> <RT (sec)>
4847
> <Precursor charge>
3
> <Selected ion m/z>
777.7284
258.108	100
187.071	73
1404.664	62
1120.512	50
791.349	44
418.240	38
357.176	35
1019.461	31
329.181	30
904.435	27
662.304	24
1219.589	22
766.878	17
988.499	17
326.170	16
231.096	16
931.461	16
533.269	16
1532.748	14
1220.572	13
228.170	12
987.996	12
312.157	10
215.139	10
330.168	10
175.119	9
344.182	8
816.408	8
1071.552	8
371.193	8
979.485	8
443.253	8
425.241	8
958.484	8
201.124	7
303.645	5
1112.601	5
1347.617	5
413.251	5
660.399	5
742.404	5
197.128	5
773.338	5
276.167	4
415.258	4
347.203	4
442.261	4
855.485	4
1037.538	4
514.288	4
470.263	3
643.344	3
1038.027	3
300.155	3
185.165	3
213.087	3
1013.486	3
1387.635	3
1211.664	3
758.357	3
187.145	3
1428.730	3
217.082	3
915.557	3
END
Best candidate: GEAVITEVKGQVTDIEEDAATR
Estimated probability: 99%
Protein match: DNA-directed RNA polymerase subunit beta' (rpoC, Q8DS47)
Residues: 969-990
Residues whose order the peaks leave open: G1-E2, T6-E7
Interpreted peaks:
m/z 175.119: y1
m/z 187.071: b2
m/z 187.145: IT-CO internal
m/z 197.128: IT-H2O internal
m/z 201.124: VT internal
m/z 213.087: TE-H2O internal
m/z 215.139: IT internal
m/z 217.082: TD internal
m/z 228.170: VK internal
m/z 231.096: TE internal
m/z 258.108: b3
m/z 276.167: y2
m/z 300.155: EAV internal
m/z 312.157: TEV-H2O internal
m/z 326.170: ITE-H2O internal
m/z 329.181: a4
m/z 330.168: TEV internal
m/z 344.182: ITE internal
m/z 347.203: y3
m/z 357.176: b4
m/z 413.251: VKGQ internal
m/z 418.240: y4
m/z 443.253: VITE internal
m/z 470.263: b5
m/z 533.269: y5
m/z 662.304: y6
m/z 758.357: y14-NH3^2
m/z 766.878: y14^2
m/z 773.338: y7-H2O
m/z 791.349: y7
m/z 816.408: y15^2
m/z 904.435: y8
m/z 931.461: y17^2
m/z 979.485: y18-NH3^2
m/z 987.996: y18^2
m/z 988.499: y18^2 iso1
m/z 1019.461: y9
m/z 1037.538: y19^2
m/z 1112.601: b11
m/z 1120.512: y10
m/z 1211.664: b12
m/z 1219.589: y11
m/z 1347.617: y12
m/z 1387.635: y13-NH3
m/z 1404.664: y13
m/z 1532.748: y14

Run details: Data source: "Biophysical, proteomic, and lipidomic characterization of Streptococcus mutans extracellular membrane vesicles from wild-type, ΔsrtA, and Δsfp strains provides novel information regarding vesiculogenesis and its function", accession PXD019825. This sample is of Streptococcus mutans serotype C origin. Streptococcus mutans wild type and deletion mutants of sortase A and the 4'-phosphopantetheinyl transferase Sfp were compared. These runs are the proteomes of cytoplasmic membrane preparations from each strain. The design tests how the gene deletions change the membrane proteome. Recorded for this sample: material: cytoplasmic membrane; medium: Terleckyj defined medium; genotype: sfp deletion. The proteins were cleaved with trypsin. Data were collected on Q Exactive HF.